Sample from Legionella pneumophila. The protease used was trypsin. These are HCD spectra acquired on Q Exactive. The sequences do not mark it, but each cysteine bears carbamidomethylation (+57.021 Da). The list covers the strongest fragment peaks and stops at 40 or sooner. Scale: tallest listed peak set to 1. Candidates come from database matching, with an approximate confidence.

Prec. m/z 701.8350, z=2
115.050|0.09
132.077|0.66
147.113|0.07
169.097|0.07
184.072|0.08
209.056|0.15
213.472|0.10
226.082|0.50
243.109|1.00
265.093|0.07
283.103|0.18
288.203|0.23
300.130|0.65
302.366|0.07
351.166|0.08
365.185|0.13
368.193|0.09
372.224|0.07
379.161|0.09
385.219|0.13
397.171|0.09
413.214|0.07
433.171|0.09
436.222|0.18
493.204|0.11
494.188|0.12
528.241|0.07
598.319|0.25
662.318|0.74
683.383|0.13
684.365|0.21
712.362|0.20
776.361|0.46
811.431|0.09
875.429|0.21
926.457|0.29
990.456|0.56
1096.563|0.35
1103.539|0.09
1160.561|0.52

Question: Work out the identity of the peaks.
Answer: 147.11 -> y(1), 226.08 -> b(2)-17, 243.11 -> b(2), 283.10 -> b(3)-17, 300.13 -> b(3), 365.19 -> y(3), 372.22 -> y(4)-64, 385.22 -> a(4), 413.21 -> b(4), 436.22 -> y(4), 528.24 -> b(5), 598.32 -> y(6)-64, 662.32 -> y(6), 712.36 -> y(7)-64, 776.36 -> y(7), 811.43 -> y(8)-64, 875.43 -> y(8), 926.46 -> y(9)-64, 990.46 -> y(9), 1096.56 -> y(11)-64, 1103.54 -> y(10), 1160.56 -> y(11)

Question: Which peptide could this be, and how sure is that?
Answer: NQGIDVNPEAM[+15.9949]AK
Probability correct: 99%

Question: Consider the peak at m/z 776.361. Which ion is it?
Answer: The ion observed at m/z 776.361 is y(7). It represents the last 7 residues (NPEAMAK), charge 1+.

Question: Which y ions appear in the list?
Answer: y1, y3, y4, y6, y7, y8, y9, y10 and y11.

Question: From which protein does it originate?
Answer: Outer membrane protein MIP (mip, Q70YI1), residues 48 to 60 (shared; other genes: 4).